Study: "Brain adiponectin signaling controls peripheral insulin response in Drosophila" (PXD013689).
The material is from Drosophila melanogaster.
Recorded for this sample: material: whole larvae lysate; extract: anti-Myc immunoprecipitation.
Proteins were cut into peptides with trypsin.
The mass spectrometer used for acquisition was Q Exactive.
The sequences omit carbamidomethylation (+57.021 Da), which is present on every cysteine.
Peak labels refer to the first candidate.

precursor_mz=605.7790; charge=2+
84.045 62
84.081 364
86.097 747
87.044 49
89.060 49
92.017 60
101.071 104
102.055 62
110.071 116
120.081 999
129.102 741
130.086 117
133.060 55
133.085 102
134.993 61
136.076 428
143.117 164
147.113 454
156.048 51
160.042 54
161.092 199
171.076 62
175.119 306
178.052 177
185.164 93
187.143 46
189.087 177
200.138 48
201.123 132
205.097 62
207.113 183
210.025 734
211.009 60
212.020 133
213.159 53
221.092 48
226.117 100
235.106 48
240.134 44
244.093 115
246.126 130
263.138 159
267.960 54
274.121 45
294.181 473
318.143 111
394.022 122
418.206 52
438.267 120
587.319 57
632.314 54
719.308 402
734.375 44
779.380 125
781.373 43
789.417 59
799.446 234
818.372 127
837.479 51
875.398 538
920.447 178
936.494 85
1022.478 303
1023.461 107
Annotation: 175.119 = y1, 418.206 = y3, 719.308 = y5, 818.372 = y6, 875.398 = y7, 1022.478 = y8, 189.087 = b2, 171.076 = b2-H2O, 318.143 = b3-H2O, 161.092 = a2, 84.045 = E-H2O immonium, 102.055 = E immonium, 120.081 = F immonium
Putative peptide: TSFGVDWNER [firm, 99%]
Elemental formula: C53H75N15O18
Precursor mass error: +1.6 ppm
Matched intensity: 30%
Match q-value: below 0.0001
Protein: BcDNA.GH08860 (Tps1, Q9Y119)
Residues: 704-713
Taxon: Drosophila melanogaster
Stretches of unproven order: T1-S2, D6-W7, N8-E9